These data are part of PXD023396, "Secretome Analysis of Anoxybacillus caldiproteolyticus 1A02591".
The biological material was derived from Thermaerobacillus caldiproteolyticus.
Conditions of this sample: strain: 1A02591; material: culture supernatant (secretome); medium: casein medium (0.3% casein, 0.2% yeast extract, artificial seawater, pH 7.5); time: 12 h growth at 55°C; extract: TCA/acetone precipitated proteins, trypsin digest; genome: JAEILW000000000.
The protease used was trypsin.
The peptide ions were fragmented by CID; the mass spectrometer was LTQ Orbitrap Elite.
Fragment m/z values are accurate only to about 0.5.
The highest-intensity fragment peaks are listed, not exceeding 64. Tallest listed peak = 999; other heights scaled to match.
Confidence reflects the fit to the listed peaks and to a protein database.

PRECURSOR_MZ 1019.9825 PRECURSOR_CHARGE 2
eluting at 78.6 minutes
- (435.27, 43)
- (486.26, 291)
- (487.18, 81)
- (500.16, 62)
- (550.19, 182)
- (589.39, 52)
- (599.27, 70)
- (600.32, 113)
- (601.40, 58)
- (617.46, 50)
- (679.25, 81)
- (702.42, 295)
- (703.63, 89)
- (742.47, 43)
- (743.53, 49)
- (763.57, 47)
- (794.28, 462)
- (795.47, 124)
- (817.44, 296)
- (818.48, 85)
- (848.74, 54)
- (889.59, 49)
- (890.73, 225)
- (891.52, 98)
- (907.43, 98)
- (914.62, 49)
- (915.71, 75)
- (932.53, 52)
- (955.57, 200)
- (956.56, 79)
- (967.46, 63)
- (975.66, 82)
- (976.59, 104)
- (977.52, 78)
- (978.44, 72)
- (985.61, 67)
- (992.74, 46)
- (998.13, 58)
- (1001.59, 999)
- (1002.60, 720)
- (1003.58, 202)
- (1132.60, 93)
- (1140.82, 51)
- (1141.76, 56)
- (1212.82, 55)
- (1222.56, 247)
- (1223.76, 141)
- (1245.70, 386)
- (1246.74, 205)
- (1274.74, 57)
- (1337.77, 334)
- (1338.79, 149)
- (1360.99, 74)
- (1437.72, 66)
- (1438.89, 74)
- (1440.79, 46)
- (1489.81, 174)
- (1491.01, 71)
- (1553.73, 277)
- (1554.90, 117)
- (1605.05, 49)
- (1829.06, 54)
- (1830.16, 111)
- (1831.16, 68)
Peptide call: YRDDEDIISDDTDIVVR [secure]
PTMs: none
Theoretical neutral mass: 2037.9491 Da
Precursor error: +0.7 ppm
Explained intensity: 48%
Bond coverage: 10 of 16
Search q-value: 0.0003
From protein: Spore coat protein E (HNR31_003393, A0A7V9Z9J1)
Residues: 91-107
Observed mass: 2037.950 Da
Annotation:
  435.27 b3+
  486.26 y4+
  487.18 y4+ iso1
  550.19 b4+
  601.40 y5+
  679.25 b5+
  702.42 y6+
  794.28 b6+
  795.47 b6+ iso1
  817.44 y7+
  818.48 y7+ iso1
  907.43 b7+
  914.62 y8-H2O+
  932.53 y8+
  1132.60 y10+
  1222.56 b10+
  1223.76 b10+ iso1
  1245.70 y11+
  1246.74 y11+ iso1
  1337.77 b11+
  1338.79 b11+ iso1
  1489.81 y13+
  1553.73 b13+
  1554.90 b13+ iso1